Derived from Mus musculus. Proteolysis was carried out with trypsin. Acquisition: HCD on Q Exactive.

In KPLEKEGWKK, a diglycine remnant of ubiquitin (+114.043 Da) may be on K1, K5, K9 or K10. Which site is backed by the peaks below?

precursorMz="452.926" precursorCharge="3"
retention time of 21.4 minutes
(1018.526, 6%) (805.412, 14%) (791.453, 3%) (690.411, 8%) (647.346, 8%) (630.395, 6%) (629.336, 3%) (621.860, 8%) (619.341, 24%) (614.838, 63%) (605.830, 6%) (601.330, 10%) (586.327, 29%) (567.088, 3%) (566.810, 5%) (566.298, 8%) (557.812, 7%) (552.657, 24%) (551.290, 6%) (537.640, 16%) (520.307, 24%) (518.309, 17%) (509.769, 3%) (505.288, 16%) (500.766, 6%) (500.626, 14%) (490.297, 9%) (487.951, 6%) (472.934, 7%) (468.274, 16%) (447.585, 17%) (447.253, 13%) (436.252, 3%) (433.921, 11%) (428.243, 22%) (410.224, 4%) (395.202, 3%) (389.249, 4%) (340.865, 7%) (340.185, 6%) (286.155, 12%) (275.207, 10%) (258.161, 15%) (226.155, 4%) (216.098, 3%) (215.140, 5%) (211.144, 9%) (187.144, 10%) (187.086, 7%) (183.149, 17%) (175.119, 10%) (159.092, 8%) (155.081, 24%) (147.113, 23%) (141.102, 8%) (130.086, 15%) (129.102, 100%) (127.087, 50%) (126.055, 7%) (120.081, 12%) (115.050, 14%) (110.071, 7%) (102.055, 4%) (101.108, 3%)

Localization to K5 is in line with b4 at 468.274, y9^2 at 614.838 and y7 at 1018.526; localization to K1 is not. K5, not K9, is consistent with y2 at 275.207, y4 at 518.309 and y5 at 647.346. What is seen for y1 at 147.113, y2 at 275.207 and y4 at 518.309 fits K5 and does not fit K10. The modification is assigned to K5: KPLEK(gg)EGWKK.

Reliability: 99%
What each peak is: {"147.113": "y1", "275.207": "y2", "518.309": "y4", "647.346": "y5", "1018.526": "y7", "509.769": "y7^2", "614.838": "y9^2", "410.224": "y9^3", "226.155": "b2", "468.274": "b4", "605.830": "b9^2", "129.102": "y1-H2O", "130.086": "y1-NH3", "629.336": "y5-H2O", "500.766": "y7-H2O^2", "101.108": "a1", "447.253": "precursor-NH3^3", "340.185": "int PLE", "102.055": "E immonium", "159.092": "W immonium", "447.585": "precursor-NH3^3 iso1"}